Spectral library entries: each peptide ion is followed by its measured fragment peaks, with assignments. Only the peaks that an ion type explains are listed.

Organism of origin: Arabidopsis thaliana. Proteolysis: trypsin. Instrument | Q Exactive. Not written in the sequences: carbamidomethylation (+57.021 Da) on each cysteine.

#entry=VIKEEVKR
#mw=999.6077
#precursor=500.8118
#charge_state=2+
| m/z | Height | Annotation |
| ----- | ----- | ----- |
| 72.08 | 58 | immonium V |
| 84.08 | 69 | immonium K-NH3 |
| 86.10 | 100 | immonium L/I |
| 101.11 | 2 | immonium K |
| 102.06 | 2 | immonium E |
| 175.12 | 48 | y_1+ |
| 185.17 | 73 | a_2+ |
| 213.16 | 3 | b_2+ |
| 286.19 | 2 | y_2-NH3+ |
| 303.21 | 2 | y_2+ |
| 386.22 | 19 | y_6-NH3++ |
| 394.74 | 36 | y_6++ |
| 402.28 | 12 | y_3+ |
| 451.28 | 9 | y_7++ |
| 531.33 | 28 | y_4+ |
| 660.37 | 75 | y_5+ |
| 788.46 | 88 | y_6+ |
| 901.56 | 2 | y_7+ |
END
Match confidence: 0.99

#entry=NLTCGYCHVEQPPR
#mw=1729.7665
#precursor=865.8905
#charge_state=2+
| m/z | Height | Annotation |
| ----- | ----- | ----- |
| 136.08 | 6 | immonium Y |
| 175.12 | 39 | y_1+ |
| 200.14 | 75 | a_2+ |
| 228.13 | 35 | b_2+ |
| 262.08 | 5 | internal TC |
| 272.17 | 17 | y_2+ |
| 311.17 | 18 | b_3-H2O+ |
| 329.18 | 6 | b_3+ |
| 352.20 | 28 | y_3-NH3+ |
| 369.22 | 100 | y_3+ |
| 480.26 | 3 | y_4-NH3+ |
| 497.28 | 48 | y_4+ |
| 626.32 | 48 | y_5+ |
| 701.80 | 6 | y_11++ |
| 725.39 | 50 | y_6+ |
| 752.33 | 9 | y_12++ |
| 862.45 | 50 | y_7+ |
| 1022.49 | 57 | y_8+ |
| 1185.55 | 23 | y_9+ |
| 1242.57 | 64 | y_10+ |
| 1402.60 | 58 | y_11+ |
| 1503.64 | 48 | y_12+ |
END
Match confidence: 0.99